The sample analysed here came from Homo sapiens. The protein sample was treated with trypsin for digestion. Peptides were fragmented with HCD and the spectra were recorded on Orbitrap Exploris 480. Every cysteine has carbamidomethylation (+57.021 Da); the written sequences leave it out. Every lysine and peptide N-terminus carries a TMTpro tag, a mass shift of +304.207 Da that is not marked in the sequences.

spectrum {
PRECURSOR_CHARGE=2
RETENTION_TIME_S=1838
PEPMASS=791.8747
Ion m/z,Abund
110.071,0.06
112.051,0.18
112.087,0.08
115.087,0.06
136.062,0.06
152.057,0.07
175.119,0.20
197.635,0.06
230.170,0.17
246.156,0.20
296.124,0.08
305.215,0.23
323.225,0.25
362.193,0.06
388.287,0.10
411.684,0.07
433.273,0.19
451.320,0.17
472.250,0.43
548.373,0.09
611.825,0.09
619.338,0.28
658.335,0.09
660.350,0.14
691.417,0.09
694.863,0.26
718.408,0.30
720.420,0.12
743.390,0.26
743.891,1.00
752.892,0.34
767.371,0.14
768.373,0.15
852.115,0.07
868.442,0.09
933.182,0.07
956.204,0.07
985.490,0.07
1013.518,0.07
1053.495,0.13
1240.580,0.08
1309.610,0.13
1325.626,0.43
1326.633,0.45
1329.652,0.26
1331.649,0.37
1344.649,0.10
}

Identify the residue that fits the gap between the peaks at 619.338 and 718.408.
Peak-to-peak difference 99.070; matches valine (V), residue mass 99.068.

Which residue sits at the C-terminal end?
Arginine, written R.

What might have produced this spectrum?
QGEVPES(+79.97)PEAR (confidence 99%)

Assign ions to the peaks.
{"175.119": "y(1)", "246.156": "y(2)", "472.250": "y(4)", "433.273": "b(1)", "619.338": "b(3)", "718.408": "b(4)", "767.371": "y(7)-H3PO4", "1013.518": "b(7)-H3PO4", "112.087": "imm(R-NH3)", "305.215": "intact tag"}

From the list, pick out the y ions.
y1, y2 and y4.

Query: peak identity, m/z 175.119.
m/z 175.119: y(1), the last residue (R), charge 1+.